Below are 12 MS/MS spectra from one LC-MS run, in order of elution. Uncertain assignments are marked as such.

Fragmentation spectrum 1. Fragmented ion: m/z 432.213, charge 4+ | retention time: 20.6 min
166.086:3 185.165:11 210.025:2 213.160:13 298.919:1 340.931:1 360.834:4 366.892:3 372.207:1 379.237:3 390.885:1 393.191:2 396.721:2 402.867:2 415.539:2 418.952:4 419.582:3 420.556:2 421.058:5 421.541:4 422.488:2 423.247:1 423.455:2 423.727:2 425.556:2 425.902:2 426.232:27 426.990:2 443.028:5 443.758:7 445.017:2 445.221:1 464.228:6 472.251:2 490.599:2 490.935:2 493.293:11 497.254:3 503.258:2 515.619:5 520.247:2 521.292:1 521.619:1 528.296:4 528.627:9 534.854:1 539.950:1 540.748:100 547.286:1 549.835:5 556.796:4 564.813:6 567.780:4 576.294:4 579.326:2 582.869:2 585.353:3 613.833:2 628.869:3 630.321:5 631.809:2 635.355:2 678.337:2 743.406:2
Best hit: RFTDTRLDEQARAM[Oxidation] (85%)
Chemical formula: C70H116N24O25S
Calculated mass: 1724.8264 Da
Ions assigned: [(393.19, "y3"), (464.23, "y4"), (402.87, "y10 3+"), (520.25, "b4"), (503.26, "b8 2+"), (567.78, "b9 2+"), (631.81, "b10 2+"), (421.54, "b10 3+"), (445.22, "b11 3+"), (497.25, "b12 3+")]

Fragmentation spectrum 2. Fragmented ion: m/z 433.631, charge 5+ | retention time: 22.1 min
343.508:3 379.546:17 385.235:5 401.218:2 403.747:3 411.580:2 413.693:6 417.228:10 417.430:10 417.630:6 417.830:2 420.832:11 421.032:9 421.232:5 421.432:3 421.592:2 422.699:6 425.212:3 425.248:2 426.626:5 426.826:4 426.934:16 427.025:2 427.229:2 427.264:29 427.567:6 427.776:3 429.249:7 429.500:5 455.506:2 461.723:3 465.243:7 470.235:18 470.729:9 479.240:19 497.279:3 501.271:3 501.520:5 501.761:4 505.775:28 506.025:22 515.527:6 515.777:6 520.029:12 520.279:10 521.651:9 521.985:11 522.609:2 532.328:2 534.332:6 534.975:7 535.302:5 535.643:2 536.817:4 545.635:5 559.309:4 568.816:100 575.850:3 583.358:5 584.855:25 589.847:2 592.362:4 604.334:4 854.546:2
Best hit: SGSNLRDNLAPVKSKM[Oxidation]QRF (60%)
Ions assigned: [(568.82, "y9 2+"), (379.55, "y9 3+"), (604.33, "y10 2+"), (422.70, "b8 2+"), (479.24, "b9 2+"), (536.82, "y9-CH4SO 2+"), (413.69, "b8-H2O 2+"), (470.24, "b9-H2O 2+"), (470.73, "b9-NH3 2+"), (420.83, "prec-CH4SO 5+"), (421.03, "prec-CH4SO 5+ M+1"), (421.23, "prec-CH4SO 5+ M+2"), (421.43, "prec-CH4SO 5+ M+3")]

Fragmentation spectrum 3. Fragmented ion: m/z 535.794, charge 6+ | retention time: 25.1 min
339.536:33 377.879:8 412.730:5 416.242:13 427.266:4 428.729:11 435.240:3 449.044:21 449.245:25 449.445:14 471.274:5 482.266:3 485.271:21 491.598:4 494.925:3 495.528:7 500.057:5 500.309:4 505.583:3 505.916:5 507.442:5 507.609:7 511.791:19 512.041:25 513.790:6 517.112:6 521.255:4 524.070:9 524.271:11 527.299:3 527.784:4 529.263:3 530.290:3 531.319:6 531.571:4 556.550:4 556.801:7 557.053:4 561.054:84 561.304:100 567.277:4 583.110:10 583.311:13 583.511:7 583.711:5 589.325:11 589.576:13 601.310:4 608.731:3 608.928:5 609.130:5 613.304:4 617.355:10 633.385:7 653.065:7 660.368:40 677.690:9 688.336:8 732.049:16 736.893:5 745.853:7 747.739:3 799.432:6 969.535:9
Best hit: GLKGAKDADLPITKGPQTTGEN[Deamidated]GKGGSVRSRL (60%)
Ions assigned: [(416.24, "y8 2+"), (339.54, "y10 3+"), (377.88, "y11 3+"), (601.31, "y18 3+"), (677.69, "y20 3+"), (747.74, "y22 3+"), (507.44, "y30 6+"), (427.27, "b5"), (428.73, "b9 2+"), (969.54, "b10"), (485.27, "b10 2+"), (732.05, "b22 3+"), (507.61, "y30 6+ M+1")]

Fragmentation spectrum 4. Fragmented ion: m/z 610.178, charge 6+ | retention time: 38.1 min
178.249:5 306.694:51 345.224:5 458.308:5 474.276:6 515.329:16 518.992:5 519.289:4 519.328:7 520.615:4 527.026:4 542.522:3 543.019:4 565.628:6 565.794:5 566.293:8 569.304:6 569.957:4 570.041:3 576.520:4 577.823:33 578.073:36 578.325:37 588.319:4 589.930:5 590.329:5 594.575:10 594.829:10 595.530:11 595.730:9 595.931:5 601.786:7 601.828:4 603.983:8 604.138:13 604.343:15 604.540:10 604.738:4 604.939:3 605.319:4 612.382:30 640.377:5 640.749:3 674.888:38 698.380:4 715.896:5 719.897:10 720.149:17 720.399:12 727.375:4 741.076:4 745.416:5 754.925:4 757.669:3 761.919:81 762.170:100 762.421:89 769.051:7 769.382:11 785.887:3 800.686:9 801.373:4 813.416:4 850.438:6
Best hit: LGRVVDGLARPVDGKGAVQTKDSRAIESPAPGIVAR (60%)
Ions assigned: [(345.22, "y3"), (458.31, "y4"), (515.33, "y5"), (612.38, "y6"), (306.69, "y6 2+"), (640.38, "b6"), (674.89, "b13 2+")]

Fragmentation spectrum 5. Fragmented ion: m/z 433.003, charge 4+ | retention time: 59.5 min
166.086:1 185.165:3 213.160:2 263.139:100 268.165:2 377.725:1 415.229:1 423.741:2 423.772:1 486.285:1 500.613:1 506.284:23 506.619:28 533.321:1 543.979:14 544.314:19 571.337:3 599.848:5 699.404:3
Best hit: VLDKILQEGDKIKVM (35%); or ITAALAGTLAPVDAKGLF (5%)
Ions assigned (top candidate): [(506.28, "y13 3+"), (543.98, "y14 3+"), (213.16, "b2"), (185.17, "a2"), (506.62, "y13 3+ M+1"), (544.31, "y14 3+ M+1")]

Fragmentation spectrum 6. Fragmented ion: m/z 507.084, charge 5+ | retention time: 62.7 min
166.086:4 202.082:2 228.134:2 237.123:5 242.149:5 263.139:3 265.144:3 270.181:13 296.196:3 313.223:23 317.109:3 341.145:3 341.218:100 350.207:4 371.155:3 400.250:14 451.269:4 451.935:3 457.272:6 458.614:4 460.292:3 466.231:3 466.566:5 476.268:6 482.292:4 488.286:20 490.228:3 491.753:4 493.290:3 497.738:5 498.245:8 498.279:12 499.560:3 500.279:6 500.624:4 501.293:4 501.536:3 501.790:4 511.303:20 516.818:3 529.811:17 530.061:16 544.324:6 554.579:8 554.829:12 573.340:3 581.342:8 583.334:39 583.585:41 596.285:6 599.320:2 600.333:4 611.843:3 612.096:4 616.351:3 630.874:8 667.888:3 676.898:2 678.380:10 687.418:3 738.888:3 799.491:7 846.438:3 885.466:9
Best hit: SNDVLRESVSALVEGAKTKPRKF (90%)
Chemical formula: C110H187N33O35
Calculated mass: 2530.3867 Da
Ions assigned: [(166.09, "y1"), (516.82, "y9 2+"), (581.34, "y10 2+"), (630.87, "y11 2+"), (687.42, "y12 2+"), (458.61, "y12 3+"), (482.29, "y13 3+"), (511.30, "y14 3+"), (544.32, "y15 3+"), (573.34, "y16 3+"), (616.35, "y17 3+"), (202.08, "b2"), (317.11, "b3"), (491.75, "b9-H2O 2+")]

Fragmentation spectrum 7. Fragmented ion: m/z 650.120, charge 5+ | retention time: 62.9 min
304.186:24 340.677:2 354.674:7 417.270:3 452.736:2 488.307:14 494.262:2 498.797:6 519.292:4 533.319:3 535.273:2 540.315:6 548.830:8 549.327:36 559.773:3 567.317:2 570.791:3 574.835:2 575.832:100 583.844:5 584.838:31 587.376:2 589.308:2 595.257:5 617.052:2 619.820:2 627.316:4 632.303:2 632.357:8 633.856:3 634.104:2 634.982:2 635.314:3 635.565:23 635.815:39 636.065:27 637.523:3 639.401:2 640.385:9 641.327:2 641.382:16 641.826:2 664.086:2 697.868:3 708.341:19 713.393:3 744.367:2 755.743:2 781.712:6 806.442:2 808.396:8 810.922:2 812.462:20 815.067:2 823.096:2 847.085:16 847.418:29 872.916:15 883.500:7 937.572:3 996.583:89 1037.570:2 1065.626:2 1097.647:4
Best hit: unidentified

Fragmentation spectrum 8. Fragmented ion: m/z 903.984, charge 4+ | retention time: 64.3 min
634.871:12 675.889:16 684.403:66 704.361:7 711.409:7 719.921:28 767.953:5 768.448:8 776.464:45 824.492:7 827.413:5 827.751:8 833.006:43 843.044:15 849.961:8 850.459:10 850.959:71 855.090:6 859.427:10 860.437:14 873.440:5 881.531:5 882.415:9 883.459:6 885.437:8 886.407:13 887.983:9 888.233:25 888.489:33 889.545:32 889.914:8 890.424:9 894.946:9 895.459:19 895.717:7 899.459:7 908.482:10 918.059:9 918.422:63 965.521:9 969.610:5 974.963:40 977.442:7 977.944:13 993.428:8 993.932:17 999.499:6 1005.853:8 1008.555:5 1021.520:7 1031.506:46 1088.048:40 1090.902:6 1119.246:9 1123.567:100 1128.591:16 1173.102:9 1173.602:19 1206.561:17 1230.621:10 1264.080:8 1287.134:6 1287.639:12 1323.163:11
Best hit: TKIKEKQIANNVAIIIGQQEEM[Oxidation]NAVREC[Carbamidomethyl]QKL (90%)
Chemical formula: C153H266N46O50S2
Calculated mass: 3611.9127 Da
Ions assigned: [(889.91, "y14 2+"), (918.42, "y15 2+"), (974.96, "y16 2+"), (1031.51, "y17 2+"), (1088.05, "y18 2+"), (1123.57, "y19 2+"), (1173.10, "y20 2+"), (1287.13, "y22 2+"), (1090.90, "y28 3+"), (1128.59, "y29 3+"), (969.61, "b8"), (634.87, "b11 2+"), (684.40, "b12 2+"), (719.92, "b13 2+"), (776.46, "b14 2+"), (833.01, "b15 2+"), (889.55, "b16 2+"), (918.06, "b17 2+"), (675.89, "b12-NH3 2+"), (711.41, "b13-NH3 2+"), (767.95, "b14-NH3 2+"), (824.49, "b15-NH3 2+"), (887.98, "prec-CH4SO 4+"), (768.45, "b14-NH3 2+ M+1"), (888.23, "prec-CH4SO 4+ M+1"), (888.49, "prec-CH4SO 4+ M+2"), (1173.60, "y20 2+ M+1"), (1287.64, "y22 2+ M+1")]

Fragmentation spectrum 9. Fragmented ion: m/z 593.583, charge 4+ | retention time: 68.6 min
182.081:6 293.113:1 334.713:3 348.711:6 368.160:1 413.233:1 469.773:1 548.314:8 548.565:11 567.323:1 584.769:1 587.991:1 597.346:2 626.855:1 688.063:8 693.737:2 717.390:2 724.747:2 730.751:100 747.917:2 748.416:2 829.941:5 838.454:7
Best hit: LRVNNVEIPNSKRIEVSLQY (90%)
Chemical formula: C104H175N31O32
Calculated mass: 2370.3019 Da
Ions assigned: [(182.08, "y1"), (717.39, "y12 2+"), (838.45, "y14 2+"), (597.35, "b5"), (348.71, "b6 2+"), (413.23, "b7 2+"), (469.77, "b8 2+"), (688.06, "b18 3+"), (730.75, "b19 3+"), (293.11, "y2-NH3"), (829.94, "y14-NH3 2+")]

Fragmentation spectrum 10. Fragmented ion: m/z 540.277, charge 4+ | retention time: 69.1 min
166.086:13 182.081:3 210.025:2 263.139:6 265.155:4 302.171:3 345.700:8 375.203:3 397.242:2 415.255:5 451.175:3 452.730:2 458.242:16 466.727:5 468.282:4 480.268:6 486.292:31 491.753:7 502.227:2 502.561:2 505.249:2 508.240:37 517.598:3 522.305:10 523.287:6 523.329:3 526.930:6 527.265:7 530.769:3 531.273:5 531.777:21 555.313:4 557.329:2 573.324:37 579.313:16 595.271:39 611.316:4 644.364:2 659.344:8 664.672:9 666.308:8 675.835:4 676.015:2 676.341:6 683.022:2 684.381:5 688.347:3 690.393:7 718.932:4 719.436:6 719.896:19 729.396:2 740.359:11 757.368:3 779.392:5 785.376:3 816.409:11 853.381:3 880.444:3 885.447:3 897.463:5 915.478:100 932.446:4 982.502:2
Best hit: SDKLISYEDKNWVDKAVF via the M+1 peak (90%)
Chemical formula: C99H149N23O31
Calculated mass: 2156.0790 Da
Ions assigned: [(166.09, "y1"), (265.16, "y2"), (579.31, "y5"), (611.32, "y10 2+"), (675.84, "y11 2+"), (757.37, "y12 2+"), (505.25, "y12 3+"), (557.33, "b5"), (644.36, "b6"), (740.36, "b12 2+"), (526.93, "b13 3+"), (664.67, "b17 3+"), (527.27, "b13 3+ M+1"), (676.34, "y11 2+ M+1")]

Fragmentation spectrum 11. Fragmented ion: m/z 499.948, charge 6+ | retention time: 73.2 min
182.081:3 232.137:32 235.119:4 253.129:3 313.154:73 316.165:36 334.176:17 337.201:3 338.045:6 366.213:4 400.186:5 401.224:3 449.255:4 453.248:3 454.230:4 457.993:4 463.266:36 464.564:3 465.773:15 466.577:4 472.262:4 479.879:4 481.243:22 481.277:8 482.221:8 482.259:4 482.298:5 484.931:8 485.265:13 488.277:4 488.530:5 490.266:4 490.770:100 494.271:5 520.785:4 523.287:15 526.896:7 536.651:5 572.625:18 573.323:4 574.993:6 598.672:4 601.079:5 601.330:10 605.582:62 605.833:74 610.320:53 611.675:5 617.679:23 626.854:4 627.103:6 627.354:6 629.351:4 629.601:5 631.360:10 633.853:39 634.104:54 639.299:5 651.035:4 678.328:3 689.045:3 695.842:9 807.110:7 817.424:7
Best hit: AGHQIHVSLPVNKLLDAGVDPKEIPLPH (90%)
Chemical formula: C136H220N38O38
Calculated mass: 2993.6451 Da
Ions assigned: [(253.13, "y2"), (366.21, "y3"), (463.27, "y4"), (232.14, "y4 2+"), (465.77, "y8 2+"), (523.29, "y9 2+"), (601.33, "y11 2+"), (401.22, "y11 3+"), (472.26, "b9 2+"), (520.79, "b10 2+"), (536.65, "b15 3+"), (574.99, "b16 3+"), (598.67, "b17 3+"), (617.68, "b18 3+"), (689.05, "b20 3+"), (807.11, "b23 3+"), (235.12, "y2-H2O")]

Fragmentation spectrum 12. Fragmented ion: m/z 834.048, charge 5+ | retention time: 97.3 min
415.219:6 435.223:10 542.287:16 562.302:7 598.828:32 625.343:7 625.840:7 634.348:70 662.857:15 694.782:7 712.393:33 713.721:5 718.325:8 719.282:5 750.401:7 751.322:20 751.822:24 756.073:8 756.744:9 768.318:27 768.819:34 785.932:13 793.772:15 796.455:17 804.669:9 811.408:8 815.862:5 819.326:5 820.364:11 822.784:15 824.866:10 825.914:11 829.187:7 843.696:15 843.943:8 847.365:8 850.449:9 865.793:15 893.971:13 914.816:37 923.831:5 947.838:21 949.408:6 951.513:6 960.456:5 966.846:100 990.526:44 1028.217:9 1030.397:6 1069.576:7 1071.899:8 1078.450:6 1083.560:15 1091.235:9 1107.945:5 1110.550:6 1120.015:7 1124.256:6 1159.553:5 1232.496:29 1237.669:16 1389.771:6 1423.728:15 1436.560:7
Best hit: SVAKVDPVTGEIAGVFESIQPSDTDLGAKPPKDIKVTGLW via the M+1 peak (90%)
Chemical formula: C188H302N46O60
Calculated mass: 4164.1994 Da
Ions assigned: [(1069.58, "y20 2+"), (756.07, "y21 3+"), (793.77, "y22 3+"), (822.78, "y23 3+"), (865.79, "y24 3+"), (914.82, "y25 3+"), (947.84, "y26 3+"), (966.85, "y27 3+"), (990.53, "y28 3+"), (1028.22, "y29 3+"), (796.46, "b8"), (1083.56, "b11"), (542.29, "b11 2+"), (598.83, "b12 2+"), (634.35, "b13 2+"), (662.86, "b14 2+"), (712.39, "b15 2+"), (785.93, "b16 2+"), (850.45, "b17 2+"), (893.97, "b18 2+"), (625.34, "b13-H2O 2+"), (625.84, "b13-NH3 2+")]

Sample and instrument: The sample material stems from Chlamydomonas reinhardtii. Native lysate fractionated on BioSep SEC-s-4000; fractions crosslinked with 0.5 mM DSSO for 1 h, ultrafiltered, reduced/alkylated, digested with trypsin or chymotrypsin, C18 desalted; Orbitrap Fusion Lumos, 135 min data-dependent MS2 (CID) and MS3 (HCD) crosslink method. Sample conditions: run type: fraction series; strain: UTEX 90; material: whole-cell native extract; treatment: DSSO crosslinking (0.5 mM, 1 hour); extract: size exclusion chromatography fraction of native extract; fraction: SEC fraction 6. Proteins were cut into peptides with chymotrypsin. Setup: Orbitrap Fusion Lumos, CID.